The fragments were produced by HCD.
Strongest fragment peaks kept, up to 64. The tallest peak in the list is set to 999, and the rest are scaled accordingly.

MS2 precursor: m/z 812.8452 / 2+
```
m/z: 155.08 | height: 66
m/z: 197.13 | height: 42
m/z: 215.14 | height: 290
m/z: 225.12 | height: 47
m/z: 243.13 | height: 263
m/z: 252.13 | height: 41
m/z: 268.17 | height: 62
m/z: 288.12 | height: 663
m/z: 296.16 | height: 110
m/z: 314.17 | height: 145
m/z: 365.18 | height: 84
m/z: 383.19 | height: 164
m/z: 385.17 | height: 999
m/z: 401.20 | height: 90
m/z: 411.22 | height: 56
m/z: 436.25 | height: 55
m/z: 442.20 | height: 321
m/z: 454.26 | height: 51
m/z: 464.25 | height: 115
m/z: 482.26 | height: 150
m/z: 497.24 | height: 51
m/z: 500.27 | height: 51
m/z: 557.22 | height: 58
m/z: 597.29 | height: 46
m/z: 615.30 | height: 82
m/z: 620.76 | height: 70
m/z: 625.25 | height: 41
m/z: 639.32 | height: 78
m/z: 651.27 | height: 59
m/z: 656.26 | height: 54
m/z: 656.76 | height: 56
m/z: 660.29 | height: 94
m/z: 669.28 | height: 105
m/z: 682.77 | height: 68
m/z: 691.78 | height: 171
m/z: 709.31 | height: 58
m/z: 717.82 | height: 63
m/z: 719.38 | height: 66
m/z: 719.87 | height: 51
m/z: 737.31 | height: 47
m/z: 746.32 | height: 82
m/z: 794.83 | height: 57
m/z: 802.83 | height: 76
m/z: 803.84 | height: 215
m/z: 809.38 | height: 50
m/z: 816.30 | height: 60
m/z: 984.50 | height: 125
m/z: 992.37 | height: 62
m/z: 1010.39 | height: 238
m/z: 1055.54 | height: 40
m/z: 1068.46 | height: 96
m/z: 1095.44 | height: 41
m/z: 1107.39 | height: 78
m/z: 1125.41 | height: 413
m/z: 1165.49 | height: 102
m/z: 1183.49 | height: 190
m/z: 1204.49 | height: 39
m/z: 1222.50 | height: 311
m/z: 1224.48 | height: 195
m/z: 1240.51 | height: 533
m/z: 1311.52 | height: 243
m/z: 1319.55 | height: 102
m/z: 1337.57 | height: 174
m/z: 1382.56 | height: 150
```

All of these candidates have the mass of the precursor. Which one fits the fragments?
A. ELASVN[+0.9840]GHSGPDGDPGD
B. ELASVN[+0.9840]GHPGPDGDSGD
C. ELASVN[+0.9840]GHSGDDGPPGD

C
Tally of matched b and y ions: 19 for A, 16 for B and 26 for C.

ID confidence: high
Peak labels: [(385.17, "y4+"), (288.12, "y3+"), (1240.51, "b13+"), (1125.41, "y12+"), (442.20, "y5+"), (1222.50, "b13-H2O+"), (215.14, "a2+"), (243.13, "b2+"), (1311.52, "y14+"), (1010.39, "y11+"), (803.84, "p-H2O++"), (1224.48, "y13+"), (1183.49, "b12+"), (1337.57, "b14+"), (691.78, "y15++"), (383.19, "b4-H2O+"), (1382.56, "y15+"), (482.26, "b5-H2O+"), (314.17, "b3+"), (296.16, "b3-H2O+"), (669.28, "b14++"), (1319.55, "b14-H2O+"), (1165.49, "b12-H2O+"), (1068.46, "b11+"), (660.29, "b14-H2O++"), (401.20, "b4+"), (615.30, "b6+"), (746.32, "b16++"), (620.76, "b13++"), (682.77, "y15-H2O++"), (155.08, "internal GP"), (717.82, "b15++"), (992.37, "y11-H2O+"), (816.30, "y9+"), (709.31, "b15-NH3++"), (557.22, "y6+"), (656.76, "y14++ 13C"), (656.26, "y14++"), (500.27, "b5+"), (809.38, "b8+"), (737.31, "b16-H2O++"), (225.12, "b2-H2O+"), (597.29, "b6-H2O+"), (252.13, "internal GPP")]